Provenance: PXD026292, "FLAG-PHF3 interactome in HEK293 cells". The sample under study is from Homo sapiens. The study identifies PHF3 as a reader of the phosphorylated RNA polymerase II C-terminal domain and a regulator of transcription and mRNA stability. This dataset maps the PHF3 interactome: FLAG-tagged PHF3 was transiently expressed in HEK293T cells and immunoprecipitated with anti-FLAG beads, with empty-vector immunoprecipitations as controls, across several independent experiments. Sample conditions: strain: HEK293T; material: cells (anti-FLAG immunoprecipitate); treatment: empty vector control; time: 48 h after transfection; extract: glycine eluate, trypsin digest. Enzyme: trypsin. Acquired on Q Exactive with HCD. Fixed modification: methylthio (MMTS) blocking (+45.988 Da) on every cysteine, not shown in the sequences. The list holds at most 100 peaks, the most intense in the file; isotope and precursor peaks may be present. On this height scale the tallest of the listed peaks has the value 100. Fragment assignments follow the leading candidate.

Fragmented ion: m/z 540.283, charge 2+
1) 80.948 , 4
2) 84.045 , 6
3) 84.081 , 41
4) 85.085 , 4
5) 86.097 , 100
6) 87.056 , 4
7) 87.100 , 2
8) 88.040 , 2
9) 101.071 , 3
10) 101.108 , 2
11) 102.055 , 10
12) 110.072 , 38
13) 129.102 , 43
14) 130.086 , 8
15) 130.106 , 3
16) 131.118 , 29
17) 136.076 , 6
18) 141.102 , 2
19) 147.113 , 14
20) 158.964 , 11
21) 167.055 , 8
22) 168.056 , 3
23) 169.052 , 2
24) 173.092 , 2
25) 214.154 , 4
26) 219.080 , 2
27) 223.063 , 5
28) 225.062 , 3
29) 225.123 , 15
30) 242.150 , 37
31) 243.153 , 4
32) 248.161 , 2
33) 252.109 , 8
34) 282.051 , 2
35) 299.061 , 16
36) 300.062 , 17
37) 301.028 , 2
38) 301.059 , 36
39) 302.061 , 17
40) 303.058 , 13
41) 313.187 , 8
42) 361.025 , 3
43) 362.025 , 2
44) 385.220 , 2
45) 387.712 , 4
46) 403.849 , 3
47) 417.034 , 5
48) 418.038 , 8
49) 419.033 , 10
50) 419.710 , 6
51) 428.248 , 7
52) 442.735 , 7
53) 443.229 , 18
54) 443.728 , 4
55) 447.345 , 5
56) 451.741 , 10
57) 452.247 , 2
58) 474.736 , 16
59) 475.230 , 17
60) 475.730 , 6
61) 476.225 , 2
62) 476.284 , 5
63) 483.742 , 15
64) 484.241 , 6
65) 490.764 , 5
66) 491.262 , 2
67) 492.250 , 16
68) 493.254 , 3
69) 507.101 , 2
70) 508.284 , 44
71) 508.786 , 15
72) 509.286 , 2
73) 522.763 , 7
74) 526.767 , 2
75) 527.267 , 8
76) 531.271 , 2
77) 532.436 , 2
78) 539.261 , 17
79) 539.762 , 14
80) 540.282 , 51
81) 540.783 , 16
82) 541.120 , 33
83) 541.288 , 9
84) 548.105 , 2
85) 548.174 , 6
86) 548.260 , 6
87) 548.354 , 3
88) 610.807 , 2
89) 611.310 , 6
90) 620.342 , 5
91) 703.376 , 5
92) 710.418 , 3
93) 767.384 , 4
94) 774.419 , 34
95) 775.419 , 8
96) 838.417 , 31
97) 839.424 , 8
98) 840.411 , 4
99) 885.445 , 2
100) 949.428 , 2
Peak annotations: imm Q-17 = 84.045; imm K-17 = 84.081; imm K-17 M+1 = 85.085; imm L/I = 86.097; imm L/I M+1 = 87.100; imm Q = 101.071; imm K = 101.108; y_1-18 = 129.102; y_1-17 = 130.086; y_1-18 M+1 = 130.106; y_1 = 147.113; a_2 = 214.154; b_2-17 = 225.123; b_2 = 242.150; b_2 M+1 = 243.153; y_2 = 248.161; b_3 = 313.187; y_7-64^2+ = 387.712; y_7^2+ = 419.710; y_4-64 = 428.248; y_8-64^2+ = 451.741; y_8-64^2+ M+1 = 452.247; y_8-18^2+ = 474.736; int(QAM[+15.9949]K) = 475.230; y_8^2+ = 483.742; y_8^2+ M+1 = 484.241; y_4 = 492.250; y_4 M+1 = 493.254; p-64^2+ = 508.284; p-64^2+ M+1 = 508.786; p-64^2+ M+2 = 509.286; p^2+ = 540.282; p^2+ M+1 = 540.783; p^2+ M+2 = 541.288; y_5 = 620.342; y_6 = 767.384; y_7-64 = 774.419; y_7-64 M+1 = 775.419; y_7 = 838.417; y_7 M+1 = 839.424
Ranked matches:
1. IQAM[+15.9949]KPM[+15.9949]TK - 99%
Matched intensity: 58%
Protein: ADP-ribosylation factor-like protein 6-interacting protein 4 (ARL6IP4, Q66PJ3)
Protein's organism: Homo sapiens
Neutral mass: 1078.551 Da
Order not shown by the fragments: P6-M7